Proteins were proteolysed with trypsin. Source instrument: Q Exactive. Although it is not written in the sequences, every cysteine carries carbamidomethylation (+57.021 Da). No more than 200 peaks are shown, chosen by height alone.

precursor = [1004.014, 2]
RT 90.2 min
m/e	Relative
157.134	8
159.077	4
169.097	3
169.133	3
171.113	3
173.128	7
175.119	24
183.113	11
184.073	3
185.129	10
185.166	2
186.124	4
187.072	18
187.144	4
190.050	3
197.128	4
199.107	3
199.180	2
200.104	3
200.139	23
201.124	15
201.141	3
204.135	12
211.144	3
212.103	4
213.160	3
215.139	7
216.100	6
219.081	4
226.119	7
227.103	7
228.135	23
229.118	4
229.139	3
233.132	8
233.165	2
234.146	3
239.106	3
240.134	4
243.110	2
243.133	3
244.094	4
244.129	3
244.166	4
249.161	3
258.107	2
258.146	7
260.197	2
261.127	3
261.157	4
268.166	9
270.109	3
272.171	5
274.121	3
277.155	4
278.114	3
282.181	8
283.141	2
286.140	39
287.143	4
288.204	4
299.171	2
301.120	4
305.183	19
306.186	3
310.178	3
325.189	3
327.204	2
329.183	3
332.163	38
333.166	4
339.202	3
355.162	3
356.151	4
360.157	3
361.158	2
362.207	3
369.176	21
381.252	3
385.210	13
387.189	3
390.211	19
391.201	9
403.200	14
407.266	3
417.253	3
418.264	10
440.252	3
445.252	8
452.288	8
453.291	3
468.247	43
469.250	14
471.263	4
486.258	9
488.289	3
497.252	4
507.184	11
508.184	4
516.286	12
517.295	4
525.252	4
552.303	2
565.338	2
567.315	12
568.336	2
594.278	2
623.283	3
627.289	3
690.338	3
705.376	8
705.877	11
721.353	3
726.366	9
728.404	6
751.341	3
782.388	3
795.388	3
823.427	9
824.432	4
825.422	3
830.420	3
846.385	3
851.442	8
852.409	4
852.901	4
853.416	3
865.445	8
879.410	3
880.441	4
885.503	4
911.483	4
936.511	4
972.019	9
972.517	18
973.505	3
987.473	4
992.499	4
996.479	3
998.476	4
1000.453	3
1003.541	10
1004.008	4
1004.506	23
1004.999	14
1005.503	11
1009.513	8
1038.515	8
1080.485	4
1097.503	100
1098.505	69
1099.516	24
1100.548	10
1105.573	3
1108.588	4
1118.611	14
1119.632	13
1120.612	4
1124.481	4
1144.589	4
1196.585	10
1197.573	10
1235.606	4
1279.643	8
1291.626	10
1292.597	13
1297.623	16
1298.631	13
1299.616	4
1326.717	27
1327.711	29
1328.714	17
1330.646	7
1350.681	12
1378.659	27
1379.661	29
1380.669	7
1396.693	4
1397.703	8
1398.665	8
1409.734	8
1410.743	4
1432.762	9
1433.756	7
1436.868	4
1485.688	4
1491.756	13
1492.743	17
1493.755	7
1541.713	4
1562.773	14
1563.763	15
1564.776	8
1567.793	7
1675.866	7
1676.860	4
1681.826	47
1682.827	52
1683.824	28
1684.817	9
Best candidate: LAM(+15.99)IAISGMTHHYFLTGK
Chance of being right: 0.99
Formula: C91H143N23O24S2 | Theoretical neutral mass: 2006.0118 Da | Matched intensity: 19% | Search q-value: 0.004 | Precursor neutral mass: 2006.013 Da | Order not fixed by the main ion series: L1-A2, G8-H11, G17-K18
Peak annotations: a2 = 157.13 | b2 = 185.13 | y2-H2O = 186.12 | y2 = 204.14 | b3-CH4SO = 268.17 | y3 = 305.18 | y3 iso1 = 306.19 | b3 = 332.16 | b3 iso1 = 333.17 | b4-CH4SO = 381.25 | a4 = 417.25 | y4 = 418.26 | b4 = 445.25 | b5-CH4SO = 452.29 | b5-CH4SO iso1 = 453.29 | a5 = 488.29 | b5 = 516.29 | y5 = 565.34 | y6 = 728.40 | b14²⁺ = 795.39 | y7 = 865.45 | prec-CH4SO²⁺ = 972.02 | prec-CH4SO²⁺ iso1 = 972.52 | b12 = 1279.64 | y11 = 1291.63 | y12 = 1378.66 | y12 iso1 = 1379.66 | y12 iso2 = 1380.67 | y13 = 1491.76 | y14 = 1562.77 | y14 iso1 = 1563.76 | y14 iso2 = 1564.78 | y15 = 1675.87 | y15 iso1 = 1676.86